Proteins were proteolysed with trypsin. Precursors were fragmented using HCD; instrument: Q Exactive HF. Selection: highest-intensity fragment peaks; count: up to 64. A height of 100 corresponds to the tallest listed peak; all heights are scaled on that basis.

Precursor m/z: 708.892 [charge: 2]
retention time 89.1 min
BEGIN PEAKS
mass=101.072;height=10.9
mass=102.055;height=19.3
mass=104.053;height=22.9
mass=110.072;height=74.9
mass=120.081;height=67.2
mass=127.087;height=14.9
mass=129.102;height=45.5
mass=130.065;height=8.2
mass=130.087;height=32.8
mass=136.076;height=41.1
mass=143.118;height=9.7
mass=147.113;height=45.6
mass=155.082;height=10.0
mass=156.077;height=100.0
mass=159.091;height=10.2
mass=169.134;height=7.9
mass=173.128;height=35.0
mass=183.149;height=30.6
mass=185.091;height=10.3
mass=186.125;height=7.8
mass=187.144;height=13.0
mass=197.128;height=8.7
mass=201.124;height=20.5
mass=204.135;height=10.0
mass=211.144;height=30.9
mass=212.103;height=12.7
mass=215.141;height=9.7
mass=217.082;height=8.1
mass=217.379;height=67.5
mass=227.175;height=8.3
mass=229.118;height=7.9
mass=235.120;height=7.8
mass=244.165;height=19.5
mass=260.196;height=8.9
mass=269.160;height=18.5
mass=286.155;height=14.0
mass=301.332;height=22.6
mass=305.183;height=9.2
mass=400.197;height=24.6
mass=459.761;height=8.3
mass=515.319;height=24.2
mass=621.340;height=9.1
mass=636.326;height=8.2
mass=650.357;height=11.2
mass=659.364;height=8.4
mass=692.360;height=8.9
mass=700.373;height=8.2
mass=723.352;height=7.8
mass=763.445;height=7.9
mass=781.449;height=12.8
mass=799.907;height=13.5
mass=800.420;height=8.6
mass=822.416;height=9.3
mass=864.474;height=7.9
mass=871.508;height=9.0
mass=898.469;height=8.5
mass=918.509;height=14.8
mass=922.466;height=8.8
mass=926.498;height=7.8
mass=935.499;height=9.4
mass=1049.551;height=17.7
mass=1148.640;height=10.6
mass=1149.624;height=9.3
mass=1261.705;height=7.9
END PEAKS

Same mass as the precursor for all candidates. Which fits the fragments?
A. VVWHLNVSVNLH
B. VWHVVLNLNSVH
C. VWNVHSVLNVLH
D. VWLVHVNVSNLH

(C)

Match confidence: 99%
Peak assignments: y1 (156.077); immonium H (110.072); b3 (400.197); y2 (269.160); b9 (1049.551); y8 (918.509); b2 (286.155); y7 (781.449); y11-H2O^2 (650.357); b10 (1148.640); immonium W (159.091); b8 (935.499); b7 (822.416); y11^2 (659.364); y8^2 (459.761); precursor-NH3^2 (700.373); b5 (636.326); b11 (1261.705); y7-H2O (763.445); b6 (723.352)